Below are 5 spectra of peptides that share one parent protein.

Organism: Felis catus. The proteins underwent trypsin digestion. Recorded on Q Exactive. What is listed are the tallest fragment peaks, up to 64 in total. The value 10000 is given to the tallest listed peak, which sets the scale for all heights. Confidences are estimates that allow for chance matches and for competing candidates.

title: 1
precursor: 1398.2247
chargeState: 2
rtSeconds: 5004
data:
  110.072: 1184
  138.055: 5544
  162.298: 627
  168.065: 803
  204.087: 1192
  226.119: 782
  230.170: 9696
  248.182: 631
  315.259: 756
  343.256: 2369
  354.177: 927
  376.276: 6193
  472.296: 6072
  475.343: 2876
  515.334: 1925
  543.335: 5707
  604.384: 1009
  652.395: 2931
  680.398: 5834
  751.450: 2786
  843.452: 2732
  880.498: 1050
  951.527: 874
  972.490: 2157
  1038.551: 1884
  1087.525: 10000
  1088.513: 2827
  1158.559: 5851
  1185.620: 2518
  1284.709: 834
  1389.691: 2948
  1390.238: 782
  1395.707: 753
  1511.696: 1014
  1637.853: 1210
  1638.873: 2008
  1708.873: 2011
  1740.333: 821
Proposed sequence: (+229.16)-IEAHYEDAPQQVFSAEFEVK(+229.16)
Confidence in the match: 0.99
Peaks accounted for: 376.276: y(1), 475.343: y(2), 604.384: y(3), 751.450: y(4), 880.498: y(5), 951.527: y(6), 1038.551: y(7), 1185.620: y(8), 1284.709: y(9), 1637.853: y(12), 343.256: b(1), 472.296: b(2), 543.335: b(3), 680.398: b(4), 843.452: b(5), 972.490: b(6), 1087.525: b(7), 1158.559: b(8), 315.259: a(1), 515.334: a(3), 652.395: a(4), 1389.691: prec-NH3(2+), 226.119: int PQ, 354.177: int PQQ, 110.072: immonium H, 230.170: intact tag

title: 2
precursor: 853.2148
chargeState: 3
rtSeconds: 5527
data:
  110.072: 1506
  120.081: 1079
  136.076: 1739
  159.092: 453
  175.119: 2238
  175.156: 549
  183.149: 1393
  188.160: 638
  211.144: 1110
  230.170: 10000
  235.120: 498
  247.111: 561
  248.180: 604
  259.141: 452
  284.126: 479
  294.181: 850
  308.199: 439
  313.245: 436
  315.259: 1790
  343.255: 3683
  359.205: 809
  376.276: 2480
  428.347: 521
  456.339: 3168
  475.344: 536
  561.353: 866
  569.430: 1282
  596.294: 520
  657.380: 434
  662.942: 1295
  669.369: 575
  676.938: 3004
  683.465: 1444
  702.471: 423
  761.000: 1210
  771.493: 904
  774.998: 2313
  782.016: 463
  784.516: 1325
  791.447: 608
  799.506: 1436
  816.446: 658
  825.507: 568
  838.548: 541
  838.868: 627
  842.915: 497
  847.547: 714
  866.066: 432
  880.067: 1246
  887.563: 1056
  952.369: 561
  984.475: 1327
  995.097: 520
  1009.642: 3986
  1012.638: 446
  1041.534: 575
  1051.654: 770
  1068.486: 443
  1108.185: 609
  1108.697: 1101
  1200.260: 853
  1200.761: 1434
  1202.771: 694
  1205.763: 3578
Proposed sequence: (+229.16)-LIINTPNK(+229.16)PVPLPITVITR
Confidence in the match: 0.99
Peaks accounted for: 175.119: y(1), 799.506: y(7), 1009.642: y(9), 1205.763: y(11), 782.016: y(12)(2+), 887.563: y(14)(2+), 1051.654: y(17)(2+), 1108.185: y(18)(2+), 343.255: b(1), 456.339: b(2), 683.465: b(4), 784.516: b(5), 676.938: b(8)(2+), 774.998: b(10)(2+), 880.067: b(12)(2+), 259.141: y(2)-NH3, 315.259: a(1), 428.347: a(2), 183.149: int PL-CO, 211.144: int PL, 294.181: int PVP, 308.199: int PLP, 230.170: intact tag

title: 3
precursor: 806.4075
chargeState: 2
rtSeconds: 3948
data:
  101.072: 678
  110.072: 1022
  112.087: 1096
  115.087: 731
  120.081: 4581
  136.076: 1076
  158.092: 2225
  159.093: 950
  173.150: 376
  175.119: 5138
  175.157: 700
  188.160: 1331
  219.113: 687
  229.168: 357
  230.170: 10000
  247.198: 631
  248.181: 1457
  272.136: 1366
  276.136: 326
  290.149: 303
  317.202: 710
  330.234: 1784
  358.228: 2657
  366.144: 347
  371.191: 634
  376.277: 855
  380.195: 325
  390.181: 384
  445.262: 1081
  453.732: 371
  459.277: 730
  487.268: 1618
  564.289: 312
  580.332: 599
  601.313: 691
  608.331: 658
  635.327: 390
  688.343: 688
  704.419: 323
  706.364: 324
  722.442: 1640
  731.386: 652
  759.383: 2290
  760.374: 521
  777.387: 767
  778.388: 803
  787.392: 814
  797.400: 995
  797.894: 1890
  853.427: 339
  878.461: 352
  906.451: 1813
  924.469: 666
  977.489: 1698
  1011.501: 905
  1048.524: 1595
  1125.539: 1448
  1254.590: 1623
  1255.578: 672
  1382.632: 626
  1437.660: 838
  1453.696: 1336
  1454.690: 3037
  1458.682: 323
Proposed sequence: (+229.16)-QENSAFAAFQNR
Confidence in the match: 0.99
Peaks accounted for: 175.119: y(1), 564.289: y(4), 635.327: y(5), 706.364: y(6), 853.427: y(7), 924.469: y(8), 1011.501: y(9), 1125.539: y(10), 1254.590: y(11), 358.228: b(1), 487.268: b(2), 601.313: b(3), 688.343: b(4), 759.383: b(5), 906.451: b(6), 977.489: b(7), 1048.524: b(8), 158.092: y(1)-NH3, 272.136: y(2)-NH3, 330.234: a(1), 459.277: a(2), 731.386: a(5), 878.461: a(6), 797.400: prec-H2O(2+), 797.894: prec-NH3(2+), 219.113: int AF, 276.136: int FQ, 290.149: int AFA, 101.072: immonium Q, 112.087: immonium R-NH3, 120.081: immonium F, 230.170: intact tag

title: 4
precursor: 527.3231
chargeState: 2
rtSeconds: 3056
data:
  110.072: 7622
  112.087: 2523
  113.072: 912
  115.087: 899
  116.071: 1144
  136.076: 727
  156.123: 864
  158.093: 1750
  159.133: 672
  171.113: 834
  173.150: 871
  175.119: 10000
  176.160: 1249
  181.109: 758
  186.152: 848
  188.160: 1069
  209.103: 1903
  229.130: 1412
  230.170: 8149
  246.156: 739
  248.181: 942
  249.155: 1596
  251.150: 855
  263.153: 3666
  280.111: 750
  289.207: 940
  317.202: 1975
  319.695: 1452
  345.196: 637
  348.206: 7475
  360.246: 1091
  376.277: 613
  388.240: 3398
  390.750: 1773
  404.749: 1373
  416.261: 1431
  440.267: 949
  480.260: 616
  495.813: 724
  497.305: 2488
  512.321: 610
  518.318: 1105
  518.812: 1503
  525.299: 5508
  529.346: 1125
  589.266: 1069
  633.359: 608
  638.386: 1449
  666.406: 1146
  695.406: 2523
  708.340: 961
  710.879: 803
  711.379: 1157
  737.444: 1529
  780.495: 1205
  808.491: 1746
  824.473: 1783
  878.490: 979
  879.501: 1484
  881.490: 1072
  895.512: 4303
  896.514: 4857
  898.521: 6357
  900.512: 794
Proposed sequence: (+229.16)-SAHLGLAR
Confidence in the match: 0.99
Peaks accounted for: 175.119: y(1), 246.156: y(2), 416.261: y(4), 529.346: y(5), 666.406: y(6), 737.444: y(7), 317.202: b(1), 388.240: b(2), 525.299: b(3), 638.386: b(4), 319.695: b(4)(2+), 695.406: b(5), 348.206: b(5)(2+), 808.491: b(6), 404.749: b(6)(2+), 440.267: b(7)(2+), 158.093: y(1)-NH3, 229.130: y(2)-NH3, 512.321: y(5)-NH3, 289.207: a(1), 360.246: a(2), 497.305: a(3), 780.495: a(6), 518.318: prec-H2O(2+), 518.812: prec-NH3(2+), 171.113: int LG, 181.109: int AH-CO, 209.103: int AH, 251.150: int HL, 110.072: immonium H, 112.087: immonium R-NH3, 230.170: intact tag

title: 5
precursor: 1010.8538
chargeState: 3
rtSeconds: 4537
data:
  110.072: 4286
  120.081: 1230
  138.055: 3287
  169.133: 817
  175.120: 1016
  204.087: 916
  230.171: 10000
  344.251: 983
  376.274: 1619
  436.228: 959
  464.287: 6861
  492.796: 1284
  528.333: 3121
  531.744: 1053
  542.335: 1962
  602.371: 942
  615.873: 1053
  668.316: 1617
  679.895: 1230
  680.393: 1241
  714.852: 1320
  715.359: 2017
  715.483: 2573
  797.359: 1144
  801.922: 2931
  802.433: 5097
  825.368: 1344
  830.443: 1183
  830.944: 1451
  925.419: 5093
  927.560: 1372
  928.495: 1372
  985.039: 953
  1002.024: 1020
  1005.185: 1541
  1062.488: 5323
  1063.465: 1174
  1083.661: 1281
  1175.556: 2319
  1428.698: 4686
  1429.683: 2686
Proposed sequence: (+229.16)-QK(+229.16)PDGVFQEDGPVIHQEMTGGFR
Confidence in the match: 0.99
Peaks accounted for: 175.120: y(1), 436.228: y(4), 668.316: y(6), 797.359: y(7), 925.419: y(8), 1062.488: y(9), 531.744: y(9)(2+), 1175.556: y(10), 1428.698: y(13), 714.852: y(13)(2+), 715.483: b(2), 927.560: b(4), 464.287: b(4)(2+), 492.796: b(5)(2+), 1083.661: b(6), 542.335: b(6)(2+), 615.873: b(7)(2+), 679.895: b(8)(2+), 801.922: b(10)(2+), 830.443: b(11)(2+), 928.495: b(13)(2+), 985.039: b(14)(2+), 1005.185: prec-NH3(3+), 110.072: immonium H, 120.081: immonium F, 230.171: intact tag, 680.393: b(8)(2+) iso1, 715.359: y(13)(2+) iso1, 830.944: b(11)(2+) iso1

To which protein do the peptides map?
Complement C3 (C3, A0ABI8ASK7).